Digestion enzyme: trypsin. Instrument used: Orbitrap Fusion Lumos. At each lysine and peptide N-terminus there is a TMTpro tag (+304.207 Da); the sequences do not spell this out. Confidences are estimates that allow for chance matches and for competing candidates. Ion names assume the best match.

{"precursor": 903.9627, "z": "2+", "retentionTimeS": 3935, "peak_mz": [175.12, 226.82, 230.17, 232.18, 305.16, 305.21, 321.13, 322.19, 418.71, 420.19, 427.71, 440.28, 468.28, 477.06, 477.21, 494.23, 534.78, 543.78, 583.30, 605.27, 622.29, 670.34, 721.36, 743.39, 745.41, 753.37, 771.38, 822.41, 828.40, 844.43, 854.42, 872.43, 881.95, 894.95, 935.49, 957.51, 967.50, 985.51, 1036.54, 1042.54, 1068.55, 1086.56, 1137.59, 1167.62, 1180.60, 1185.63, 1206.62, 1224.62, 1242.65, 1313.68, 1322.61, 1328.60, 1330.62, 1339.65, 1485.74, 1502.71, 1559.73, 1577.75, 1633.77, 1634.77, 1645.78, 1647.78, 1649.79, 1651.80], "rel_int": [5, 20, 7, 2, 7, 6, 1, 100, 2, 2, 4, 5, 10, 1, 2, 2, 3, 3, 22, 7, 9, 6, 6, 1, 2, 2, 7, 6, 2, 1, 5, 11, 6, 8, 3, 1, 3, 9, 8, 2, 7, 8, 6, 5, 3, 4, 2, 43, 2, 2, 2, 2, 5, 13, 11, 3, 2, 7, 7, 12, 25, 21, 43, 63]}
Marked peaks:
mz,ion
175.12,y1
305.16,y2-17
305.21,whole tag
322.19,y2
420.19,y3-17
440.28,a1
468.28,b1
477.21,y4-17
494.23,y4
583.30,b2
605.27,y6-17
622.29,y6
670.34,b3
721.36,y7
743.39,a4
753.37,b4-18
771.38,b4
822.41,y8
844.43,a5
854.42,b5-18
872.43,b5
894.95,prec-18^2+
935.49,y9
967.50,b6-18
985.51,b6
1036.54,y10
1068.55,b7-18
1086.56,b7
1137.59,y11
1167.62,b8-18
1185.63,b8
1206.62,y12-18
1224.62,y12
1242.65,b9
1313.68,b10
1322.61,y13-17
1339.65,y13
1485.74,b12
Peptide candidates: {"YDSTTLTVGAGDFR": "99%"}
Modified residues: only the fixed ones
Calculated monoisotopic mass: 1805.9120 Da
Error: -0.7 ppm
Explained intensity: 59%
Backbone bonds with an ion: 12 of 13
Measured neutral mass: 1805.911 Da